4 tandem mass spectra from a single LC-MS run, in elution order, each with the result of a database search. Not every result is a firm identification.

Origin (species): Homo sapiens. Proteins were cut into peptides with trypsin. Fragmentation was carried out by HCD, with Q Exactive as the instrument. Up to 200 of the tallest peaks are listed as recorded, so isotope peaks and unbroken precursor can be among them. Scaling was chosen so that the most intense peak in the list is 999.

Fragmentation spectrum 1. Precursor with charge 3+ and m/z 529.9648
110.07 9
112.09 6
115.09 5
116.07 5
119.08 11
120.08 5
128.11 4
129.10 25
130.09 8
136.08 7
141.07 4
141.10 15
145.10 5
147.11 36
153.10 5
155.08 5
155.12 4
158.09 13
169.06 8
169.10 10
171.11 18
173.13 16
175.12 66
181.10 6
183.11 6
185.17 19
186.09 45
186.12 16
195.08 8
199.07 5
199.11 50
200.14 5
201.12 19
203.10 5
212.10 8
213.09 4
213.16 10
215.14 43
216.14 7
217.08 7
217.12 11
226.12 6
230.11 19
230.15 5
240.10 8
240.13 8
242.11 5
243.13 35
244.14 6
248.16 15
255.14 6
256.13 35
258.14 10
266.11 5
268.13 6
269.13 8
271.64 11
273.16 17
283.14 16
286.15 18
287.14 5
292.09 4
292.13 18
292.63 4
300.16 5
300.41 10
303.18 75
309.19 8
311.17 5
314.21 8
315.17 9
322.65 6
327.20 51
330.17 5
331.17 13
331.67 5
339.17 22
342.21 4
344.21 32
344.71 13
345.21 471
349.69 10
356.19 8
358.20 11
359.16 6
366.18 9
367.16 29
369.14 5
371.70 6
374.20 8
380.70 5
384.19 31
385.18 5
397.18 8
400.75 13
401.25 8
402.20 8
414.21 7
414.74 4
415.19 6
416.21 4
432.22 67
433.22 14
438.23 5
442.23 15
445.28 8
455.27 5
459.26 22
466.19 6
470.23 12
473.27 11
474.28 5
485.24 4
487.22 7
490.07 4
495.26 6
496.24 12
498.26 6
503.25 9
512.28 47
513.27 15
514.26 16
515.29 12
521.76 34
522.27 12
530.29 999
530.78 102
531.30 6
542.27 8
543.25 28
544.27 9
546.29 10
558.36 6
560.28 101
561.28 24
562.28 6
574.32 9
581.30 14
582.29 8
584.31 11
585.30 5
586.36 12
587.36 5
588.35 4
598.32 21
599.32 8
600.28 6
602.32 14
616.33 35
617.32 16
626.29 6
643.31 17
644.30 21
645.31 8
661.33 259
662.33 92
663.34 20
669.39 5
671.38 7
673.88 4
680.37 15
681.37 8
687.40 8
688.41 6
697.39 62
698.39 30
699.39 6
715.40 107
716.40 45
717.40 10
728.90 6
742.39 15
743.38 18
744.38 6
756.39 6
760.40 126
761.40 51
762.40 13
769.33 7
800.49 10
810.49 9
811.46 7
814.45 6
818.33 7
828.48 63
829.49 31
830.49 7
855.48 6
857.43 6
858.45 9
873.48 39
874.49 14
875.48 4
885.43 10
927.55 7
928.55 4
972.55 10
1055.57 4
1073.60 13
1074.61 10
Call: IESK[+57.0215]TVIVTQEQR
Conf.: 0.65
Not ruled out: [+57.0215]-IESKTVIVTQEQR, 0.10
What each peak is (best match): immonium R-NH3 at 112.09, y1-NH3 at 158.09, internal TV-CO at 173.13, y1 at 175.12, internal TV-H2O at 183.11, internal VI-CO at 185.17, internal ES-H2O at 199.07, internal TV at 201.12, internal TQ-H2O at 212.10, internal VI at 213.16, a2 at 215.14, a2 M+1 at 216.14, internal ES at 217.08, internal TQ at 230.11, b2 at 243.13, b2 M+1 at 244.14, internal SK[+57.0215]-H2O at 255.14, b4 2+ at 258.14, y4-H2O 2+ at 271.64, internal SK[+57.0215] at 273.16, y2-NH3 at 286.15, b5-NH3 2+ at 300.16, y2 at 303.18, internal TVI at 314.21, y5-NH3 2+ at 322.65, b3 at 330.17, y5 2+ at 331.17, y5 2+ M+1 at 331.67, b6-NH3 2+ at 349.69, internal SK[+57.0215]T-H2O at 356.19, b6 2+ at 358.20, internal TQE at 359.16, y6-H2O 2+ at 371.70, internal SK[+57.0215]T at 374.20, y6 2+ at 380.70, internal ESK[+57.0215]-H2O at 384.19, internal ESK[+57.0215] at 402.20, y3-H2O at 414.21, b7 2+ at 414.74, y3-NH3 at 415.19, y3 at 432.22, y3 M+1 at 433.22, internal SK[+57.0215]TV at 473.27, internal SK[+57.0215]TV M+1 at 474.28, internal TQEQ at 487.22, b4-NH3 at 498.26, internal ESK[+57.0215]T at 503.25, b4 at 515.29, y4-H2O at 542.27, y4-NH3 at 543.25, y4 at 560.28, y4 M+1 at 561.28, y4 M+2 at 562.28, b5-H2O at 598.32, b5-H2O M+1 at 599.32, b5 at 616.33, y5-H2O at 643.31, y5-NH3 at 644.30, y5-NH3 M+1 at 645.31, y5 at 661.33, y5 M+1 at 662.33, y5 M+2 at 663.34, a6 at 687.40, a6 M+1 at 688.41, b6-H2O at 697.39, b6-H2O M+1 at 698.39, b6-H2O M+2 at 699.39, b6 at 715.40, b6 M+1 at 716.40, b6 M+2 at 717.40, y12-H2O 2+ at 728.90, y6-H2O at 742.39, y6 at 760.40, y6 M+1 at 761.40, y6 M+2 at 762.40, a7 at 800.49, b7-NH3 at 811.46, b7 at 828.48, b7 M+1 at 829.49, y7-H2O at 855.48, y7 at 873.48, y7 M+1 at 874.49, b8 at 927.55, b8 M+1 at 928.55, y8 at 972.55, y9 at 1073.60

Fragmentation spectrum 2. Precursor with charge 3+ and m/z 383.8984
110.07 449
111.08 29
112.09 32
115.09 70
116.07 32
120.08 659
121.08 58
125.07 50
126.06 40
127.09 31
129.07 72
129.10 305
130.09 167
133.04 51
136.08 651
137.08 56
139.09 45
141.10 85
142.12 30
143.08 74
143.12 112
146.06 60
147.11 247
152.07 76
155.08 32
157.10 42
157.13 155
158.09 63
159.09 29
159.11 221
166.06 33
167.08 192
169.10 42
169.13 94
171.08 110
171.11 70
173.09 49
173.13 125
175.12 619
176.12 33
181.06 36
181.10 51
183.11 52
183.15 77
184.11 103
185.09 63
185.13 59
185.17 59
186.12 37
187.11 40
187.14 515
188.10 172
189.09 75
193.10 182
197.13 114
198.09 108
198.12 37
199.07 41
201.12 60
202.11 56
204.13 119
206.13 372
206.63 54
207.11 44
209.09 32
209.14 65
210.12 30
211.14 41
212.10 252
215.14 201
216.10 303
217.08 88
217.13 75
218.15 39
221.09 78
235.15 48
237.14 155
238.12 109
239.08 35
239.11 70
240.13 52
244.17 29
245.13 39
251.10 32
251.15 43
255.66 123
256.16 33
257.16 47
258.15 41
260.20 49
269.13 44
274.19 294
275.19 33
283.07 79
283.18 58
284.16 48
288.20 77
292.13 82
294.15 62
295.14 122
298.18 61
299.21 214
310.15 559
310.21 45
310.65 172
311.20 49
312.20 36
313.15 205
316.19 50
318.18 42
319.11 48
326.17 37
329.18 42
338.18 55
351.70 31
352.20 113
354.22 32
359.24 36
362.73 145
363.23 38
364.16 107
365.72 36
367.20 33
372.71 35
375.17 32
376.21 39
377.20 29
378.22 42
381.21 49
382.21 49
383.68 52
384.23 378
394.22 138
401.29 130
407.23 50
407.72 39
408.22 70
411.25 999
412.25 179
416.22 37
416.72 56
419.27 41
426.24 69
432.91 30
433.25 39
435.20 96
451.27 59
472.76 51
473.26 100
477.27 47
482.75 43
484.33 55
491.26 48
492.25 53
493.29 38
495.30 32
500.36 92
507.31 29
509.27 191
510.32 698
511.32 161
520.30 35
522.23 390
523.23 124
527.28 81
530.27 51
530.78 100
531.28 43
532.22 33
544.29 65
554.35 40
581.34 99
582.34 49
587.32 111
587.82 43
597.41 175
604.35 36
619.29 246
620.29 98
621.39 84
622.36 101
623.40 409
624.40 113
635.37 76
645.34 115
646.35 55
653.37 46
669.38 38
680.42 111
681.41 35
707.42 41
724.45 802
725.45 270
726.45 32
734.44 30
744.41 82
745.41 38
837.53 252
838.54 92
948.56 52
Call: PNTLTLVHVR
Conf.: 0.99
Not ruled out: n/a
Elemental formula: C51H88N16O14; Calculated mass: 1148.6666 Da; From protein: Nuclear pore complex protein Nup155 (NUP155, O75694); Position in protein: 382-391; Order not fixed by the main ion series: P1-N2
What each peak is: immonium H at 110.07, immonium H M+1 at 111.08, immonium R-NH3 at 112.09, y1-NH3 at 158.09, y1 at 175.12, y1 M+1 at 176.12, a2 at 184.11, y3 2+ at 206.13, y3 2+ M+1 at 206.63, b2 at 212.10, y4 2+ at 255.66, y4 2+ M+1 at 256.16, y2-NH3 at 257.16, y2 at 274.19, y2 M+1 at 275.19, b3-H2O at 295.14, internal TLT-H2O at 298.18, y5 2+ at 312.20, b3 at 313.15, internal TLT at 316.19, internal NTL at 329.18, y6-NH3 2+ at 354.22, y6 2+ at 362.73, y6 2+ M+1 at 363.23, p-NH3 3+ at 378.22, y3-NH3 at 394.22, b4-H2O at 408.22, y3 at 411.25, y3 M+1 at 412.25, y7 2+ at 419.27, b4 at 426.24, internal TLVH at 451.27, y4-NH3 at 493.29, b5-H2O at 509.27, y4 at 510.32, y4 M+1 at 511.32, b5 at 527.28, b6-H2O at 622.36, y5 at 623.40, y5 M+1 at 624.40, y6-NH3 at 707.42, y6 at 724.45, y6 M+1 at 725.45, y6 M+2 at 726.45, y7 at 837.53, y7 M+1 at 838.54

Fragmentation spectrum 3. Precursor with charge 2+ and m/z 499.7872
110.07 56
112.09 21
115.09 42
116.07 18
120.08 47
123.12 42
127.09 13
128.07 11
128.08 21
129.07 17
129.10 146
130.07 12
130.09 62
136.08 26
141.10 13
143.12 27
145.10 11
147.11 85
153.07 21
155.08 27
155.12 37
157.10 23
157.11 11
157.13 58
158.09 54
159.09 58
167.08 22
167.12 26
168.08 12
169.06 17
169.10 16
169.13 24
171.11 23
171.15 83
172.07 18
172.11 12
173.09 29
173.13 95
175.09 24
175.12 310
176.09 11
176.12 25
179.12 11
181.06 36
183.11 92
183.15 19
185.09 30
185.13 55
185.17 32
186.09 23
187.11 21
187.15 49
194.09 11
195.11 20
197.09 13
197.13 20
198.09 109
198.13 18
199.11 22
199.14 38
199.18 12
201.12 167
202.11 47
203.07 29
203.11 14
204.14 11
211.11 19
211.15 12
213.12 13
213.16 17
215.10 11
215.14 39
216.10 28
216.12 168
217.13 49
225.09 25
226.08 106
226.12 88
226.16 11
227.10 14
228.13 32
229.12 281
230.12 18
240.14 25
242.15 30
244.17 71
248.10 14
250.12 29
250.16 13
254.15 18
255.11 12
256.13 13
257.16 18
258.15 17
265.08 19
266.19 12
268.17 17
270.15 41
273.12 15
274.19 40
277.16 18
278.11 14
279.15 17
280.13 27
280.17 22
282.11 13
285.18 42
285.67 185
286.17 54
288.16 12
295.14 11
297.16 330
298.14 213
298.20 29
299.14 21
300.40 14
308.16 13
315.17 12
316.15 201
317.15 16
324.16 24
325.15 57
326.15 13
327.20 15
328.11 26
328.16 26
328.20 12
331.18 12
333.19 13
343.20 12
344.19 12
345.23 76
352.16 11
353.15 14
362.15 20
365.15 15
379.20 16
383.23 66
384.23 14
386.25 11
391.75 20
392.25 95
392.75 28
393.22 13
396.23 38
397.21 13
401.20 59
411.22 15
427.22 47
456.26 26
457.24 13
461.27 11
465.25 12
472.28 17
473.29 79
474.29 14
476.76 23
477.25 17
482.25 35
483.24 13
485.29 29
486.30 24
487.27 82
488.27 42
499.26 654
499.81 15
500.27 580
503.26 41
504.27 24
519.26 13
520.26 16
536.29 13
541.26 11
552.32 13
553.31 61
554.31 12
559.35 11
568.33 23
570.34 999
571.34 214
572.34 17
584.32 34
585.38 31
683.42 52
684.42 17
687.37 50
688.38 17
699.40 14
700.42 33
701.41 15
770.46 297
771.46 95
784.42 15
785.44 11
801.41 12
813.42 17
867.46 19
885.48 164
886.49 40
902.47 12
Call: LDSLPQAVR
Conf.: 0.99
Not ruled out: n/a
Elemental formula: C43H75N13O14; Calculated mass: 997.5556 Da; From protein: Phosphoenolpyruvate carboxykinase, cytosolic [GTP] (PCK1, P35558); Position in protein: 20-28; Specificity: one end was not made by the enzyme; Order not fixed by the main ion series: none
What each peak is: immonium R-NH3 at 112.09, internal AV-CO at 143.12, y1-H2O at 157.11, y1-NH3 at 158.09, internal AV at 171.11, y1 at 175.12, y1 M+1 at 176.12, internal LP-CO at 183.15, internal PQ-CO at 198.13, a2 at 201.12, internal DS at 203.07, b2-H2O at 211.11, internal LP at 211.15, internal PQ at 226.12, b2 at 229.12, b2 M+1 at 230.12, y2-NH3 at 257.16, y2 at 274.19, y5-NH3 2+ at 277.16, y5 2+ at 285.67, y5 2+ M+1 at 286.17, a3 at 288.16, internal PQA at 297.16, b3 at 316.15, b3 M+1 at 317.15, y3-NH3 at 328.20, y3 at 345.23, internal PQAV at 396.23, b4-H2O at 411.22, y4-NH3 at 456.26, y4 at 473.29, y4 M+1 at 474.29, y5-NH3 at 553.31, y5-NH3 M+1 at 554.31, y5 at 570.34, y5 M+1 at 571.34, y5 M+2 at 572.34, y6 at 683.42, y6 M+1 at 684.42, y7 at 770.46, y7 M+1 at 771.46, y8-H2O at 867.46, y8 at 885.48, y8 M+1 at 886.49

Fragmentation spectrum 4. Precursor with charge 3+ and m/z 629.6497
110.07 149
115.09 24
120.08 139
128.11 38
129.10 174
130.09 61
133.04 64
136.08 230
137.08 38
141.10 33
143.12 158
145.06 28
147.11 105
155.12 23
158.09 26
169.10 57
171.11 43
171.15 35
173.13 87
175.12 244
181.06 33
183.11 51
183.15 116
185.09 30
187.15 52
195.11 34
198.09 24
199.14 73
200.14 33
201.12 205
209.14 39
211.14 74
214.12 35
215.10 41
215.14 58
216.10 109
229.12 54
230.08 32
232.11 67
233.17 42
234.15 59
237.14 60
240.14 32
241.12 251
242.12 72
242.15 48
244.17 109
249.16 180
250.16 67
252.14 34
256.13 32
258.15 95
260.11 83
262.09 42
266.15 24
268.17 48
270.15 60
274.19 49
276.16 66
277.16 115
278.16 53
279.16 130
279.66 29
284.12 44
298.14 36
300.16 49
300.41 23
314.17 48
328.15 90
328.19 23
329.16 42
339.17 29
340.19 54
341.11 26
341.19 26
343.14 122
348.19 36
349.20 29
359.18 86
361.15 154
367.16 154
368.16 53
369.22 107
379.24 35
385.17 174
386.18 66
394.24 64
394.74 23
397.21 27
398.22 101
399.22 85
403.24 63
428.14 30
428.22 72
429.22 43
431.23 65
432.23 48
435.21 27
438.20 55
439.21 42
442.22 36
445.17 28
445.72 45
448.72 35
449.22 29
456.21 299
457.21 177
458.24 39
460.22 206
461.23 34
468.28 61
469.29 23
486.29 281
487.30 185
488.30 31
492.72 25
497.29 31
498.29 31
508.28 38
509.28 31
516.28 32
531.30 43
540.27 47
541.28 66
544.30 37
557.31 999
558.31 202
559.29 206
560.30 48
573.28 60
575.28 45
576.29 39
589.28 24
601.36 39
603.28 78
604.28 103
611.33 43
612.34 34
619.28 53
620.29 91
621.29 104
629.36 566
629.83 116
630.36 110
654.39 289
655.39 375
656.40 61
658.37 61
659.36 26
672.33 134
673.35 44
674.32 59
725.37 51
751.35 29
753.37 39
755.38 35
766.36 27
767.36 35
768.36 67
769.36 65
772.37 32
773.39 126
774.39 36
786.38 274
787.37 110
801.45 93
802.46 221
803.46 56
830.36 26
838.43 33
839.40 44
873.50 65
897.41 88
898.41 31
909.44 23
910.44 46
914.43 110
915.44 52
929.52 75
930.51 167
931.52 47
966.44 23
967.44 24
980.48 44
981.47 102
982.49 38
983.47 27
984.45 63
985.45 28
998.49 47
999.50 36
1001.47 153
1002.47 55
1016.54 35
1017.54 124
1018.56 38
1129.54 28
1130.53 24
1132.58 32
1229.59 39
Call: VTC[+57.0215]VVVDISQNDPE[+57.0215]VR
Conf.: 0.70
Not ruled out: n/a
What each peak is: immonium C(cam) at 133.04, y1-NH3 at 158.09, a2 at 173.13, y1 at 175.12, b2-H2O at 183.11, b2 at 201.12, y2 at 274.19, y4 2+ at 279.16, y4 2+ M+1 at 279.66, internal VVD at 314.17, b3-H2O at 343.14, internal C[+57.0215]VV at 359.18, b3 at 361.15, b4-H2O at 442.22, internal SQND at 445.17, y7-H2O 2+ at 448.72, b4 at 460.22, b4 M+1 at 461.23, y8-NH3 2+ at 492.72, a5 at 531.30, b5-H2O at 541.28, y4 at 557.31, y4 M+1 at 558.31, b5 at 559.29, b5 M+1 at 560.30, b6 at 658.37, y5 at 672.33, b7-H2O at 755.38, y6-H2O at 768.36, y6-H2O M+1 at 769.36, b7 at 773.39, b7 M+1 at 774.39, y6 at 786.38, y7-NH3 at 897.41, y7-NH3 M+1 at 898.41, y7 at 914.43, y7 M+1 at 915.44, y8-H2O at 983.47, y8-NH3 at 984.45, y8-NH3 M+1 at 985.45, y8 at 1001.47, y8 M+1 at 1002.47, y10 at 1229.59